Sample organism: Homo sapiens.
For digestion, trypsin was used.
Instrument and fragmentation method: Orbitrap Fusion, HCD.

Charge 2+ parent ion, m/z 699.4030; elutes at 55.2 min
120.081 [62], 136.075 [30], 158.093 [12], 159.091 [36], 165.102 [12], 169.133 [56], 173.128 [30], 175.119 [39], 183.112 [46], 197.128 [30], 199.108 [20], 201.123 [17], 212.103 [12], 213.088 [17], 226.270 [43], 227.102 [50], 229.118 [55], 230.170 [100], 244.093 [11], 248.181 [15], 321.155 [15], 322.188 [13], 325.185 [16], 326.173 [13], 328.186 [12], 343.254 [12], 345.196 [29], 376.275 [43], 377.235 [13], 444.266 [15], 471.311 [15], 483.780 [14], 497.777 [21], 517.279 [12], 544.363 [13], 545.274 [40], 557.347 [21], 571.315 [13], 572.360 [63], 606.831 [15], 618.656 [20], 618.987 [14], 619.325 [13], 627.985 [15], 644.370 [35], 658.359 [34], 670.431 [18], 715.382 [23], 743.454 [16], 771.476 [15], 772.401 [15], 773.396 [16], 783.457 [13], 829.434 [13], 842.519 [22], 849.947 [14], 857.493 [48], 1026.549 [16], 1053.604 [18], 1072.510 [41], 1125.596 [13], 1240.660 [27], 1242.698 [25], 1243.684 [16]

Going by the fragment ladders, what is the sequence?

In neutral form, the 2+ precursor at m/z 699.4030 has a mass of 1396.791 Da.

b series, N-terminal residue first, counted from a proton (1.007):
b1 345.196: +344.189 = D with the terminal +229.16
b2 444.266: +99.070 = V
b3 557.347: +113.081 = L/I
b4 670.431: +113.084 = L/I
b5 771.476: +101.045 = T
b6 842.519: +71.043 = A
From the final b ion to the full peptide (MH+, water subtracted): 537.27 = unidentified residues

What the steps support is [TMT6plex]-DVLLTA<537.27>; they leave the rest open. L stands for leucine or isoleucine, which have the same mass.

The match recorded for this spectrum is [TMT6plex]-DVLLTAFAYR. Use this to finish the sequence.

537.27 = FAYR (calculated 537.270)
Total: 1396.792 Da calculated, 1396.791 Da from the precursor.

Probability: 0.99
Ions assigned:
tag ion: 230.170
imm F: 120.081
y1: 175.119
imm Y: 136.075
b1: 345.196
b6: 842.519
b3: 557.347
y9: 1053.604
b4: 670.431
b5: 771.476
b2: 444.266
y2-NH3: 321.155
y1-NH3: 158.093